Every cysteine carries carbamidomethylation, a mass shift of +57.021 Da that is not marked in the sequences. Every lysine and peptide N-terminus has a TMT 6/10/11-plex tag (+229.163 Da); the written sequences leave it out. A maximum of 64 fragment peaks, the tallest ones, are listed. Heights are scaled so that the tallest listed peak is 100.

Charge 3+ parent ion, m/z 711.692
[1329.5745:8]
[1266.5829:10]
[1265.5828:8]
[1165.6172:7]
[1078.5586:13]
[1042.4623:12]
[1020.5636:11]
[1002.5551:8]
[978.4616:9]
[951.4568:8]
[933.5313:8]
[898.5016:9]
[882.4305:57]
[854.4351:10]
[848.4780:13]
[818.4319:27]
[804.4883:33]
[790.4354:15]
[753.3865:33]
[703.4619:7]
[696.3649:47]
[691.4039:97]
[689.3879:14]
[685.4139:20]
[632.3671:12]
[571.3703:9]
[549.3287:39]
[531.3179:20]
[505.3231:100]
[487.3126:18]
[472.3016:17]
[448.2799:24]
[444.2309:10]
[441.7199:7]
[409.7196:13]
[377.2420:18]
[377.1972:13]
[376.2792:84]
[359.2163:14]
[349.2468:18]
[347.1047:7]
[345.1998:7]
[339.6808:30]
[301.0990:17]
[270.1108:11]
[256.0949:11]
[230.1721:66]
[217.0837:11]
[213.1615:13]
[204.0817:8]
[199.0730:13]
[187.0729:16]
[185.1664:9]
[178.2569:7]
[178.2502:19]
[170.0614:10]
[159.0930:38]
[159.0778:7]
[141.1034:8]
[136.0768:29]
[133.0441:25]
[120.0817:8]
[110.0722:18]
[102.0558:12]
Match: FATM[Oxidation]GECASELWEK
Match probability: 99%
Theoretical neutral mass: 2132.0324 Da | Species: Desulfitobacterium hafniense | Precursor neutral mass: 2132.054 Da | Stretches of unproven order: none
Peak assignments:
y2+ 505.3231
y3+ 691.4039
y1+ 376.2792
intact tag 230.1721
b6+ 882.4305
b4+ 696.3649
b3+ 549.3287
imm. W 159.0930
y4+ 804.4883
b5+ 753.3865
b6-CH4SO+ 818.4319
imm. C(cam) 133.0441
b2+ 448.2799
b3-H2O+ 531.3179
a1+ 349.2468
b1+ 377.2420
y2-H2O+ 487.3126
internal GE 187.0729
b5-CH4SO+ 689.3879
internal SE-H2O 199.0730
b7+ 1042.4623
b4-CH4SO+ 632.3671
imm. E 102.0558
internal SE 217.0837
y6+ 1020.5636
b10-CH4SO+ isotope 1266.5829
a6+ 854.4351
b7-CH4SO+ 978.4616
y6-H2O+ 1002.5551
y5+ 933.5313
imm. F 120.0817
b10-CH4SO+ 1265.5828
b10+ 1329.5745
internal AS 159.0778
internal GEC 347.1047

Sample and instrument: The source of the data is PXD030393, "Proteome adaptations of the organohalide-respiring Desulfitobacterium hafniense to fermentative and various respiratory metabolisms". The sample is from Desulfitobacterium hafniense DCB-2. Recorded for this sample: strain: DCB-2; material: cells; extract: OFF-Gel peptide fraction; fraction: 02. The sample was digested using trypsin. Recorded with HCD fragmentation (instrument: Orbitrap Fusion Lumos).